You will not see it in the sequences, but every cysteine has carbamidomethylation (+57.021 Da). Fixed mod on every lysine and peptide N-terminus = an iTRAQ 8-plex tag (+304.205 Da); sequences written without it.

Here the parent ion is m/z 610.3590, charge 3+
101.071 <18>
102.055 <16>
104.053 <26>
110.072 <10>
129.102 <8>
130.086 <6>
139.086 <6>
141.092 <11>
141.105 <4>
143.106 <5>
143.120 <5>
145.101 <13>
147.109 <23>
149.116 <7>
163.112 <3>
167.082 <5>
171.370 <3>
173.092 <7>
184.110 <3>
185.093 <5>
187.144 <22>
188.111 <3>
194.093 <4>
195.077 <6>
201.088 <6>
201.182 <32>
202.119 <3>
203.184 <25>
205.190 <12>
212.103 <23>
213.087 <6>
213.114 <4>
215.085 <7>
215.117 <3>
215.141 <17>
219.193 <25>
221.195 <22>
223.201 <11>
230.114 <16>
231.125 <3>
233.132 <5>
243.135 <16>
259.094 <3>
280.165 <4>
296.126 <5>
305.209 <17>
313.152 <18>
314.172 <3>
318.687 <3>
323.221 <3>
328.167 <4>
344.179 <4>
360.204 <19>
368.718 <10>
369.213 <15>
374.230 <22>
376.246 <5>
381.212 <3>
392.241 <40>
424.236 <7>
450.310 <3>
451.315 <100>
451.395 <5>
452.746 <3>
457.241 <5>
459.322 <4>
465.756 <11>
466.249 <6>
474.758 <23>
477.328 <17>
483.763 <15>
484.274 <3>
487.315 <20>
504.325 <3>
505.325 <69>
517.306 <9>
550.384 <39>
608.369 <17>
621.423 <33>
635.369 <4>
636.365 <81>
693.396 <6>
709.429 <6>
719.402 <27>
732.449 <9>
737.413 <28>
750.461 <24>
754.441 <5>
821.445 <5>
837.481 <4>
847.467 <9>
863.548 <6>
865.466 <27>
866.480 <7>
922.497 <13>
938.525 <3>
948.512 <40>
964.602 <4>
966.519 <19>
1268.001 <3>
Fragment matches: immonium Q = 101.071, immonium E = 102.055, immonium M = 104.053, internal-EA-CO = 173.092, internal-EA = 201.088, internal-TQ-CO = 202.119, internal-TQ-H2O = 212.103, internal-TQ = 230.114, internal-LE = 243.135, intact tag = 305.209, internal-TLE = 344.179, b1 = 392.241, y1 = 451.315, a2 = 477.328, b2-H2O = 487.315, b2 = 505.325, y2 = 550.384, a3 = 608.369, y3 = 621.423, b3 = 636.365, b4-H2O = 719.402, y4-H2O = 732.449, b4 = 737.413, y4 = 750.461, a5 = 837.481, b5-H2O = 847.467, y5 = 863.548, b5 = 865.466, a6 = 938.525, b6-H2O = 948.512, y6 = 964.602, b6 = 966.519
Shortlist:
1) SLMTQTLEAVK: 99%
Molecular formula: C66[13C]14H141N19[15N]2O24S
Monoisotopic mass: 1828.0589 Da
Error: -2.1 ppm
Matched intensity: 57%
Bond coverage: 10 of 10
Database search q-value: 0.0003
Observed mass: 1828.055 Da

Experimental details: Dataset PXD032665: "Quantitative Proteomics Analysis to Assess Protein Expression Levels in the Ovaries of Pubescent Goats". The biological source of the sample is Capra hircus. The peptides result from digestion with trypsin. Recorded on Q Exactive HF.